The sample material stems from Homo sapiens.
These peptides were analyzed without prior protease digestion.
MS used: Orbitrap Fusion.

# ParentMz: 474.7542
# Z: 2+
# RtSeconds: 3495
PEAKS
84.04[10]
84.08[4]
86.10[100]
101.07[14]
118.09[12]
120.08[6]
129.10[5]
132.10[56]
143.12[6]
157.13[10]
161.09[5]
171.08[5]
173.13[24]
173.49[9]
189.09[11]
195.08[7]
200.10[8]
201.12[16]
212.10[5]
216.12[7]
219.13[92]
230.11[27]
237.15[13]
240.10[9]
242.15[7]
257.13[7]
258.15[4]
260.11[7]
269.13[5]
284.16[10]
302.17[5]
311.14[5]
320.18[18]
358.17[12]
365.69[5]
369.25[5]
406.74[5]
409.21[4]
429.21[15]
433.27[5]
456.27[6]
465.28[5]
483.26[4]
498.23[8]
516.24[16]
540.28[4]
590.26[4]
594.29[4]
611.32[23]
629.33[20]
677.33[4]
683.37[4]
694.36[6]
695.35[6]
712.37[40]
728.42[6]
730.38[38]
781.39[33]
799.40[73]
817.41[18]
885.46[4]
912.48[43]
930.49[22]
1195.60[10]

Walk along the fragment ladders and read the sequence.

Since the precursor at m/z 474.7542 has charge 2+, its neutral mass is 947.494 Da.

The y series goes from the C-terminus, and its starting value is water plus a proton (19.018):
y1 132.10: +113.08 = L/I
y2 219.13: +87.03 = S
y3 320.18: +101.05 = T
y4 433.27: +113.09 = L/I
MH+ exceeds the last y ion by 515.23, corresponding to a gap that this step does not resolve

b-ion series, N-terminus onward, starting at 1.007 (a proton):
b2 230.11: +229.10 = possibly Q + T
b3 358.17: +128.06 = Q
b4 429.21: +71.04 = A
b5 516.24: +87.03 = S
b6 629.33: +113.09 = L/I
b7 730.38: +101.05 = T
b8 817.41: +87.03 = S
From the last b ion to the whole peptide (MH+ - H2O): 113.08 = L/I

Partial sequence: [229.10]QASLTSL. Leu and Ile weigh the same, so both are written L.

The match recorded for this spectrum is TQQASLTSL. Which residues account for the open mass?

229.10 Da is TQ, whose residues add up to 229.106.
Calculated mass 947.492 Da; observed 947.494 Da.

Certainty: 99%
Annotated peaks: y1 (132.10) | y2 (219.13) | y3 (320.18) | y4 (433.27) | b2 (230.11) | b3 (358.17) | b4 (429.21) | b5 (516.24) | b6 (629.33) | b7 (730.38) | b8 (817.41) | y2-H2O (201.12) | y3-H2O (302.17) | b2-H2O (212.10) | b5-H2O (498.23) | b6-H2O (611.32) | b7-H2O (712.37) | b8-H2O (799.40) | internal-TS-CO (161.09) | internal-TS-H2O (171.08) | internal-TS (189.09) | internal-QA (200.10) | internal-QQ (257.13) | immonium Q-NH3 (84.04) | immonium L/I (86.10) | immonium Q (101.07)